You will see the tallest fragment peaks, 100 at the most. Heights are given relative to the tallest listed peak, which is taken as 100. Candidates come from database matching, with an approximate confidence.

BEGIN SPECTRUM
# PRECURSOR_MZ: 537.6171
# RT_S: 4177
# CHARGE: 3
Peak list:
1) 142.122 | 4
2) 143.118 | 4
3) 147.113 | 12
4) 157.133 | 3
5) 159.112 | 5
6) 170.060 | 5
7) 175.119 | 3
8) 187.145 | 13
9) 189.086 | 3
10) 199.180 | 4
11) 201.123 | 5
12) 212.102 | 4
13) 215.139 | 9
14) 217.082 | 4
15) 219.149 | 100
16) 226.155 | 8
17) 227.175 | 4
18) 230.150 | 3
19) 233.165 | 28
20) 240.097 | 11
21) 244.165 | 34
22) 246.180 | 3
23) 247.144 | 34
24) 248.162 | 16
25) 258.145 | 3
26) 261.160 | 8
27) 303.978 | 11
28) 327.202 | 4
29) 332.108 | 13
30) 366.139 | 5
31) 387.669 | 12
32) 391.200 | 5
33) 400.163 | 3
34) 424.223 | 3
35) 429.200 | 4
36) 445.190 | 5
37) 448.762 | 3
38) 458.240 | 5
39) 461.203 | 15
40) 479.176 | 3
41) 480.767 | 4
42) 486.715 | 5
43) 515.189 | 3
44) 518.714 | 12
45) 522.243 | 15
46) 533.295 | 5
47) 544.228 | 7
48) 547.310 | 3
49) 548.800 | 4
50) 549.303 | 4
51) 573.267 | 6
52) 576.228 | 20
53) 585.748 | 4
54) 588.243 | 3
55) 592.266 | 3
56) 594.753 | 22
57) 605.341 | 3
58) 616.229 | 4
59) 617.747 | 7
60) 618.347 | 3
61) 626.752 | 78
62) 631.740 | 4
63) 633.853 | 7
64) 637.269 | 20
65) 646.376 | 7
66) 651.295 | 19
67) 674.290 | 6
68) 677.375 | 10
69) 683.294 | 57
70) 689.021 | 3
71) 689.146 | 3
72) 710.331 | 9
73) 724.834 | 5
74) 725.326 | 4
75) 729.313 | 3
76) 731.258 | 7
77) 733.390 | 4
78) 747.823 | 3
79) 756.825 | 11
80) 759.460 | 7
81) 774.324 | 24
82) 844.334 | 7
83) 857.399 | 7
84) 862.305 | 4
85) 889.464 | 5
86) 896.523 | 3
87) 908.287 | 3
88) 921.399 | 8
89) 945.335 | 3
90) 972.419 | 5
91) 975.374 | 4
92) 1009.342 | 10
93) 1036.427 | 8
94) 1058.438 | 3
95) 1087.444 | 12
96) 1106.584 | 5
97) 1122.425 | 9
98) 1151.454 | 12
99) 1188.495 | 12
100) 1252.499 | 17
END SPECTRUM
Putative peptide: EQSGLEAHLLGLDTK (probable, 90%)
Modified residues: none
Formula: C69H115N19O25
Error: -1.0 ppm
Share of listed intensity explained: 10%
Backbone bonds with an ion: 10 of 14
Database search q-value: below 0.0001
Source protein: Lanosterol synthase (LSS, P84466)
Protein positions: 47-61
Species: Bos taurus
Precursor neutral mass: 1609.829 Da
Residues whose order the peaks leave open: E1-Q2, E6-A7, G11-D13
Assigned peaks:
147.113 y1
230.150 y2-H2O
240.097 b2-H2O
248.162 y2
258.145 y5-H2O++
448.762 y8++
533.295 y5
548.800 y10++
549.303 y10++ M+1
605.341 y11++
633.853 y12++
646.376 y6
677.375 y13++
759.460 y7
896.523 y8
Probably mixed in: VFITDDFHDMM[Oxidation]PK (3+, m/z 537.91): y2 244.165, b2 247.144, y3 391.200, y4 522.243, y5 637.269, y6 774.324, y7 921.399, y8 1036.427, y9 1151.454, y10 1252.499

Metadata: Organism of origin: Bos taurus. The protease here was trypsin. Setup: Q Exactive, HCD.